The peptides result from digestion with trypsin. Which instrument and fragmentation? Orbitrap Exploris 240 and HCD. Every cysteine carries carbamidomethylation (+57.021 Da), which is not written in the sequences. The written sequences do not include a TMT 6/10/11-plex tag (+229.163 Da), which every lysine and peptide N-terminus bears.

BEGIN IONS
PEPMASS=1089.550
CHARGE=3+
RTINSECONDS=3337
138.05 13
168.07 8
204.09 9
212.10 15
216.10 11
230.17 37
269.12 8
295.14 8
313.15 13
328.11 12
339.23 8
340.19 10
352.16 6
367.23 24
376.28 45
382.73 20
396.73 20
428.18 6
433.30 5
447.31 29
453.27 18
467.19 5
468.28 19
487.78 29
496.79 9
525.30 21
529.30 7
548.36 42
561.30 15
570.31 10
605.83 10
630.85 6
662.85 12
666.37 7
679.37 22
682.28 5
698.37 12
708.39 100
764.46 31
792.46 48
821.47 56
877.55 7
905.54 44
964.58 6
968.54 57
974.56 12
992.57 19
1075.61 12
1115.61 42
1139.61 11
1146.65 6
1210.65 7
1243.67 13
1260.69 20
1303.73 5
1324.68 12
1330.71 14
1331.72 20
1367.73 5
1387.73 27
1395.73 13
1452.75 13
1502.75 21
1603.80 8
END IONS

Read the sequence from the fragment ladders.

Charge 3+ and m/z 1089.550 put the neutral mass of the precursor at 3265.628 Da.

The y ladder begins at 19.018 (water plus a proton) and is read from the C-terminus:
y1 376.28: +357.26 = K(+229.16)
y2 447.31: +71.03 = A
y3 548.36: +101.05 = T
y4 708.39: +160.03 = C(+57.02)
y5 821.47: +113.08 = L/I
y6 968.54: +147.07 = F
y7 1115.61: +147.07 = F
y8 1243.67: +128.06 = Q
y9 1330.71: +87.04 = S
y10 1387.73: +57.02 = G
y11 1502.75: +115.02 = perhaps D
y12 1603.80: +101.05 = T
Last y ion to whole peptide (MH+): 1662.84 = an unread stretch

Beginning at a proton (1.007), read the b ions from the N-terminus:
b1 367.23: +366.22 = H with the terminal +229.16
b2 468.28: +101.05 = T
b3 525.30: +57.02 = G
b5 679.37: +154.07 = a gap (could be G + P, in either order)
b6 792.46: +113.09 = L/I
b7 905.54: +113.08 = L/I
b8 992.57: +87.03 = S
b9 1139.61: +147.04 = M(+15.99)
b10 1210.65: +71.04 = A
b11 1324.68: +114.03 = N
b12 1395.73: +71.05 = A
b13 1452.75: +57.02 = G

From b 1452.75, y 1603.80 and the neutral mass: 211.09 = a gap (could be N + P, in either order)

Together the steps give HTG(154.07 Da)LLSM[Oxidation]ANAG(211.09 Da)T(115.02 Da)GSQFFLCTAK, with each open stretch written as its mass. I and L are not distinguished.

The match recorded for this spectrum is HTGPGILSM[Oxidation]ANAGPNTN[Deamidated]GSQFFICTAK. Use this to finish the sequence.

PG accounts for the 154.07 gap (calc. 154.074).
PN accounts for the 211.09 gap (calc. 211.096).
N[Deamidated] accounts for the 115.02 gap (calc. 115.027).
Whole peptide: calculated 3265.627 Da, measured 3265.628.

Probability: 99%
Marked peaks:
- y1, 376.28
- y2, 447.31
- y3, 548.36
- y4, 708.39
- y5, 821.47
- y6, 968.54
- y7, 1115.61
- y8, 1243.67
- y9, 1330.71
- y10, 1387.73
- y11, 1502.75
- y12, 1603.80
- b1, 367.23
- b2, 468.28
- b3, 525.30
- b5, 679.37
- b5 2+, 340.19
- b6, 792.46
- b6 2+, 396.73
- b7, 905.54
- b7 2+, 453.27
- b8, 992.57
- b8 2+, 496.79
- b9, 1139.61
- b9 2+, 570.31
- b10, 1210.65
- b10 2+, 605.83
- b11, 1324.68
- b11 2+, 662.85
- b12, 1395.73
- b12 2+, 698.37
- b13, 1452.75
- b8-H2O, 974.56
- b8-H2O 2+, 487.78
- b9-CH4SO, 1075.61
- b9-H2O 2+, 561.30
- b10-CH4SO, 1146.65
- b11-CH4SO, 1260.69
- b12-CH4SO, 1331.72
- a1, 339.23
- a6, 764.46
- a7, 877.55
- a8, 964.58
- a12, 1367.73
- int(PN), 212.10
- int(NT), 216.10
- int(GPN), 269.12
- int(PNT-H2O), 295.14
- int(PNT), 313.15
- int(PNTN[Deamidated]), 428.18
- tag ion, 230.17